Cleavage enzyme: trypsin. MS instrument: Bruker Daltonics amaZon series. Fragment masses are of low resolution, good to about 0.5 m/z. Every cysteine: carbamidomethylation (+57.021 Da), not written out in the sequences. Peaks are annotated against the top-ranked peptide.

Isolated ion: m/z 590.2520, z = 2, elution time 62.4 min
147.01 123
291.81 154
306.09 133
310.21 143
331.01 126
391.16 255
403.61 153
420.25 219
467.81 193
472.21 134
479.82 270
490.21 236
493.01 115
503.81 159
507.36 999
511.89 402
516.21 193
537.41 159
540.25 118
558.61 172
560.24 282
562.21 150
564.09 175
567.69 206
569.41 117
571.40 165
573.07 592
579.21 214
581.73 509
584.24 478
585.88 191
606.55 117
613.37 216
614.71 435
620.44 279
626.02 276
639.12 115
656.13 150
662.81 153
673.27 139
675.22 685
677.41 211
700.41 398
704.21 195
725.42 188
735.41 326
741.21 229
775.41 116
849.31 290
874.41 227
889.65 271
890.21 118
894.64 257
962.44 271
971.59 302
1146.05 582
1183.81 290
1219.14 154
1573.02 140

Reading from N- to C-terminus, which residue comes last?
Arginine, symbol R.

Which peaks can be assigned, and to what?
m/z 306.09: y2 +MR
m/z 420.25: y3 +N
m/z 507.36: y4 +S
m/z 620.44: y5 +I
m/z 735.41: y6 +D
m/z 849.31: y7 +N
m/z 962.44: y8 +L
m/z 560.24: b5
m/z 673.27: b6 +I
m/z 874.41: b8 +SN
m/z 490.21: y4-17
m/z 581.73: precursor-18^2

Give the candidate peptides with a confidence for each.
GCLNDISNMR
Estimated confidence: 99%
Other possibilities: none in contention